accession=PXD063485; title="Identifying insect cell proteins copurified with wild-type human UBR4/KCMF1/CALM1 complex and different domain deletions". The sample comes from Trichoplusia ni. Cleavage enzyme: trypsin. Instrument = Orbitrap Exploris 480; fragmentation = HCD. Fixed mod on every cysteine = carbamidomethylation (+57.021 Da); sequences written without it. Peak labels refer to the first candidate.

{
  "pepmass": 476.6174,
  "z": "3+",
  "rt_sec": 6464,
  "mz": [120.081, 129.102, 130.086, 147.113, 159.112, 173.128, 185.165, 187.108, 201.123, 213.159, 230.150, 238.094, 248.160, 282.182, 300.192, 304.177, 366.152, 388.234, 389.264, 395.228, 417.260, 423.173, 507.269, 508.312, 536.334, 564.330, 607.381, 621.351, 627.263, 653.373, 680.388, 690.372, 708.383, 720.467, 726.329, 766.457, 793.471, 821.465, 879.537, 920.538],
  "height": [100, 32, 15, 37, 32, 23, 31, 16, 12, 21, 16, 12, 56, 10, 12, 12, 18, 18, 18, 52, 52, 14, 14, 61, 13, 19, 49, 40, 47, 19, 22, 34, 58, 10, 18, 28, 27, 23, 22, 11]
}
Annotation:
* 147.113 = y1 +K
* 248.160 = y2 +T
* 395.228 = y3 +F
* 508.312 = y4 +L
* 607.381 = y5 +V
* 720.467 = y6 +L
* 304.177 = b2 +RF
* 417.260 = b3 +L
* 564.330 = b4 +F
* 621.351 = b5 +G
* 708.383 = b6 +S
* 821.465 = b7 +L
* 920.538 = b8 +V
* 129.102 = y1-H2O
* 130.086 = y1-NH3
* 230.150 = y2-H2O
* 690.372 = b6-H2O
* 389.264 = a3
* 536.334 = a4
* 680.388 = a6
* 793.471 = a7
* 173.128 = internal-SL-CO
* 185.165 = internal-LV-CO
* 201.123 = internal-SL
* 213.159 = internal-LV
* 282.182 = internal-SLV-H2O
* 300.192 = internal-SLV
* 120.081 = Imm-F
Top hit: RFLFGSLVLFTK
Confidence: 99%
PTMs: none
Matched intensity: 77%
Backbone bonds with an ion: 10 of 11
Order taken from the database: R1-F2